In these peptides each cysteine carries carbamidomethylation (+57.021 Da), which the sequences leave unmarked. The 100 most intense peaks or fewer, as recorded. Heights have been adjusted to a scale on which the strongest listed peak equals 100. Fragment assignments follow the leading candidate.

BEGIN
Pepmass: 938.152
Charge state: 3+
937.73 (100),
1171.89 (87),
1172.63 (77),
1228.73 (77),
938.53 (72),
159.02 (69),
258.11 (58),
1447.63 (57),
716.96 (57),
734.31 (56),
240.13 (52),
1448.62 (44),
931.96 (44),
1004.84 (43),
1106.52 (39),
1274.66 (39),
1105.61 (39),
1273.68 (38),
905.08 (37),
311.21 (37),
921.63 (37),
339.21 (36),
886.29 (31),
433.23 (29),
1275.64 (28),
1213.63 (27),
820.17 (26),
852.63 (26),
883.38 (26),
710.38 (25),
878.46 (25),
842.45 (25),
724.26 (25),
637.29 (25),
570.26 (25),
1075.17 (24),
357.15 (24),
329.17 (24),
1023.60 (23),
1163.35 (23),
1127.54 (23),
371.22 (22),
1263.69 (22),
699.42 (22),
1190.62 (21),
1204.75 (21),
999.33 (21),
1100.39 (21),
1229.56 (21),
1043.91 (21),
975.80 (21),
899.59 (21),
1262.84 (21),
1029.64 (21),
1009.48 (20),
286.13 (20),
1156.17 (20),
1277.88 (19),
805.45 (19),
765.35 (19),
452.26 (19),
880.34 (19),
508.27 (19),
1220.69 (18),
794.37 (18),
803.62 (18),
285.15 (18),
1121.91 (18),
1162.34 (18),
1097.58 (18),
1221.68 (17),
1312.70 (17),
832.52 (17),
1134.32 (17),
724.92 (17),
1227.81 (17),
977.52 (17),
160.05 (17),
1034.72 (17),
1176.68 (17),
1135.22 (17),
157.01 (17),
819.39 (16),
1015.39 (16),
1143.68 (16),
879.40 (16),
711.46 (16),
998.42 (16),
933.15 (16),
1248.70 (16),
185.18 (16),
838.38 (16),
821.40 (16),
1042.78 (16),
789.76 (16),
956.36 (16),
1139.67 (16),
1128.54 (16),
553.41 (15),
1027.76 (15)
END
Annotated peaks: [(286.13, "y2+ +MK[+8.0142]"), (433.23, "y3+ +F"), (570.26, "y4+ +H"), (699.42, "y5+ +E"), (883.38, "y7+ +AI"), (998.42, "y8+ +D"), (1127.54, "y9+ +E"), (1263.69, "y10+ +K[+8.0142]"), (1447.63, "y12+ +PS"), (724.26, "y12++"), (789.76, "y13++ +M"), (1100.39, "y18++"), (1143.68, "y19++ +S"), (1171.89, "y20++ +G"), (1228.73, "y21++ +I"), (852.63, "y22+++ +V"), (886.29, "y23+++ +T"), (905.08, "y24+++ +G"), (157.01, "b2+ +VG"), (258.11, "b3+ +T"), (357.15, "b4+ +V"), (977.52, "b10+"), (1106.52, "b11+ +E"), (1121.91, "b21++"), (1190.62, "b22++ +H"), (240.13, "b3-H2O+"), (339.21, "b4-H2O+"), (452.26, "b5-H2O+"), (710.38, "b8-H2O+"), (794.37, "y6-H2O+ or b22+++"), (1128.54, "y9+ 13C"), (1448.62, "y12+ 13C")]
Rank 1: VGTVIGSNK[+8.0142]LEQMPSK[+8.0142]EDAIEHFMK[+8.0142]
How sure: 99%
Other candidates: none close
Modified residues: a heavy SILAC label on K9, a heavy SILAC label on K16 and a heavy SILAC label on K25; Elemental formula: C103[13C]18H198N26[15N]6O39S2; Theoretical neutral mass: 2811.4361 Da; Matched intensity: 36%; Protein: Poly [ADP-ribose] polymerase 1 (PARP1, P09874); Stretches of unproven order: N8-L10, P14-S15, A19-I20, M24-K25

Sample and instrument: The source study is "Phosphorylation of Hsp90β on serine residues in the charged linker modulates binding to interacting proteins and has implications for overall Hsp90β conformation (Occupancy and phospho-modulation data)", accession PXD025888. The sample was taken from Homo sapiens. Instrument for these spectra: Orbitrap Fusion. Low-resolution MS/MS; allow 0.5 m/z on fragment masses.